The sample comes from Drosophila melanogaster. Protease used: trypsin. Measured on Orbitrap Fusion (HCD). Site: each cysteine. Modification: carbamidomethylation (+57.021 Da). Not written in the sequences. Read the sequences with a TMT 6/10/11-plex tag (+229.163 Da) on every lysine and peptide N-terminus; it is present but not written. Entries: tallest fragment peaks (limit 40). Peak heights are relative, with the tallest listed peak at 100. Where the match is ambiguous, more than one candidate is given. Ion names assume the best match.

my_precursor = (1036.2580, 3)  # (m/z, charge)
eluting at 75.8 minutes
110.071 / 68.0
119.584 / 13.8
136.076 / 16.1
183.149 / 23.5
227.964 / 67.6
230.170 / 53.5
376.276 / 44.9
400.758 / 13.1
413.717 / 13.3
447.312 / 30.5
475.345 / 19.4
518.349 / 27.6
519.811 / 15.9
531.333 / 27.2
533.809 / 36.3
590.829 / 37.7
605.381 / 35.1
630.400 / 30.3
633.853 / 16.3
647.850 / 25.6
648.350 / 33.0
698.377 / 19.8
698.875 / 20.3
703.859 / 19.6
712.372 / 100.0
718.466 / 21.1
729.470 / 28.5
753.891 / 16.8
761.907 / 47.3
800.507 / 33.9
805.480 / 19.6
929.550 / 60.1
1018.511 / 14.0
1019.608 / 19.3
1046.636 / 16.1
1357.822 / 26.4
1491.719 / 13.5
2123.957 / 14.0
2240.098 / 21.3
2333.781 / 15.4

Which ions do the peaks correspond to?
110.071: immonium H; 230.170: tag ion; 376.276: y1; 447.312: y2; 518.349: y3; 531.333: b3; 533.809: b8^2+; 590.829: b9^2+; 605.381: y4; 630.400: b4; 647.850: b10^2+; 648.350: b10^2+ isotope; 703.859: b11-NH3^2+; 712.372: b11^2+; 718.466: y5; 729.470: b5; 761.907: b12^2+; 800.507: b6; 929.550: b7; 1046.636: y8; 1357.822: y11

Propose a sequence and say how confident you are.
STLVVAEHNNEVLNPITLNTISAAK (prob. 0.99)

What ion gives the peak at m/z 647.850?
m/z 647.850 is b10^2+: the first 10 residues (STLVVAEHNN), charge 2+.

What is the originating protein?
LD07532p (wal, Q7KLW5), residues 30 to 54.

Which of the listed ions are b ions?
b3, b4, b5, b6, b7, b8, b9, b10, b11 and b12.